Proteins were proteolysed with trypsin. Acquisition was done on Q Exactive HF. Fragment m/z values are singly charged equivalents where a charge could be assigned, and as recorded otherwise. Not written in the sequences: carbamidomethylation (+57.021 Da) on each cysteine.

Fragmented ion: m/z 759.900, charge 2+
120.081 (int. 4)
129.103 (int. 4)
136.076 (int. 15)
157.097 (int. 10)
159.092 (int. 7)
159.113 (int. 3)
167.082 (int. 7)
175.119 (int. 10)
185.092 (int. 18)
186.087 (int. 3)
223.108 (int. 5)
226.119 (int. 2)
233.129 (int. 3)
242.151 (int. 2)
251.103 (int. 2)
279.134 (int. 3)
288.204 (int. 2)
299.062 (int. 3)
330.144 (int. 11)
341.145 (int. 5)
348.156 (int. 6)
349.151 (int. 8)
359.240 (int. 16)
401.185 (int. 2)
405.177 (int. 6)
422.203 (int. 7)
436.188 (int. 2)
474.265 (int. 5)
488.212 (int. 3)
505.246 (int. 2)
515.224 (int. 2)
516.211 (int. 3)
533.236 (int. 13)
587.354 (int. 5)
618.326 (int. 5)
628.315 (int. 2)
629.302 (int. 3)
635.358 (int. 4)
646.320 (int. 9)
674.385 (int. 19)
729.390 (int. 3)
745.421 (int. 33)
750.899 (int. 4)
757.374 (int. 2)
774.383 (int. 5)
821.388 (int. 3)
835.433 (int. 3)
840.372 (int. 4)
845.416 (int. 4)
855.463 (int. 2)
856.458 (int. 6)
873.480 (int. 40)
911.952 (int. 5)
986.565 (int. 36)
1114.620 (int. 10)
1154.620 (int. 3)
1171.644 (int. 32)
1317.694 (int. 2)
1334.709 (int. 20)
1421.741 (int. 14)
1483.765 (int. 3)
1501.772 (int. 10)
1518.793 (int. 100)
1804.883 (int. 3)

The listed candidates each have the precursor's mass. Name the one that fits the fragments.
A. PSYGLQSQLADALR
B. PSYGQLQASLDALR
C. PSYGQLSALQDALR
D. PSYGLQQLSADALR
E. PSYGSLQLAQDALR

Answer: B
Count the b and y ions that match: 13 for A, 20 for B, 15 for C, 15 for D and 11 for E.

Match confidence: 0.99
Identified fragments: 1518.793 [parent], 873.480 [y8], 986.565 [y9], 745.421 [y7], 1171.644 [y11], 1334.709 [y12], 674.385 [y6], 185.092 [b2], 359.240 [y3], 136.076 [imm(Y)], 1421.741 [y13], 533.236 [b5], 330.144 [b3-H2O], 175.119 [y1], 157.097 [a2], 1114.620 [y10], 646.320 [b6], 349.151 [int YGQ], 167.082 [b2-H2O], 348.156 [b3], 856.458 [y8-NH3], 405.177 [b4], 618.326 [a6], 474.265 [y4], 223.108 [int SY-CO], 587.354 [y5], 774.383 [b7], 845.416 [b8], 750.899 [parent-H2O^2], 516.211 [b5-NH3], 1154.620 [y11-NH3], 186.087 [int GQ], 628.315 [b6-H2O], 251.103 [int SY], 515.224 [b5-H2O], 288.204 [y2], 855.463 [y8-H2O], 242.151 [int QL]